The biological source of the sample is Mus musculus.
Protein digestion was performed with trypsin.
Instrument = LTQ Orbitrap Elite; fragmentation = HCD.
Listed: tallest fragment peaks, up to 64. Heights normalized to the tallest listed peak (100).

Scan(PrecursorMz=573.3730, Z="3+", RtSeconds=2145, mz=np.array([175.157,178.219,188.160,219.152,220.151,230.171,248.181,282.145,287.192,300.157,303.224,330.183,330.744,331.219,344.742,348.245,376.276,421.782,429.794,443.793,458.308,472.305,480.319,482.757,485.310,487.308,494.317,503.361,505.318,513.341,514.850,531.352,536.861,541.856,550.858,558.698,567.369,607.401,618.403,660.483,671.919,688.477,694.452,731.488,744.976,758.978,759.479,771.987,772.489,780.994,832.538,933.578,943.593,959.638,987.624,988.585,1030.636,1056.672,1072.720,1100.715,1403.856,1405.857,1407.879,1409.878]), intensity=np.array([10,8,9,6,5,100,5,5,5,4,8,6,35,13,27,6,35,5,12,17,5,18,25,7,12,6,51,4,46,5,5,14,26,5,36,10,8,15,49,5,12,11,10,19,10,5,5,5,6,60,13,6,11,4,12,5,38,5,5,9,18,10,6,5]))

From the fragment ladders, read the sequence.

Precursor neutral mass is 1717.097 Da (m/z 573.3730, charge state 3+).

Beginning at water plus a proton (19.018), read the y ions from the C-terminus:
y1 376.276: +357.258 = K(+229.16)
y2 505.318: +129.042 = E
y3 618.403: +113.085 = L/I
y4 731.488: +113.085 = L/I
y5 832.538: +101.050 = T
y6 933.578: +101.040 = T
y7 1030.636: +97.058 = P
Last y ion to whole peptide (MH+): 687.47 = a gap, perhaps K(+229.16) + T, after taking off the terminal +229.16

Series: b; read from: N-terminus; start: a proton (1.007):
b1 331.219: +330.212 = T with the terminal +229.16
b2 688.477: +357.258 = K(+229.16)
b(n) 987.624: +299.147 = a gap, perhaps L/I + W
b(n) 1100.715: +113.091 = L/I
Mass difference, last b ion to MH+ minus H2O: 599.38 = an open gap

The spectrum matches [TMT6plex]-TK[TMT6plex]PTTIIEK[TMT6plex], whose calculated mass is 1717.096 Da. Telling L from I takes more than these masses.

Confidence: 99%
Identified fragments:
* 376.276 = y1 +K[TMT6plex]
* 505.318 = y2 +E
* 618.403 = y3 +I
* 731.488 = y4 +I
* 832.538 = y5 +T
* 933.578 = y6 +T
* 1030.636 = y7 +P
* 694.452 = y8++ +K[TMT6plex]
* 331.219 = b1 +[TMT6plex]-T
* 688.477 = b2 +K[TMT6plex]
* 344.742 = b2++
* 443.793 = b4++ +PT
* 987.624 = b5 +T
* 494.317 = b5++
* 1100.715 = b6 +I
* 550.858 = b6++
* 607.401 = b7++ +I
* 671.919 = b8++ +E
* 487.308 = y2-H2O
* 485.310 = b5-H2O++
* 541.856 = b6-H2O++
* 303.224 = a1
* 660.483 = a2
* 1072.720 = a6
* 567.369 = precursor-H2O+++
* 282.145 = internal-PTT-H2O
* 300.157 = internal-PTT
* 230.171 = cleaved tag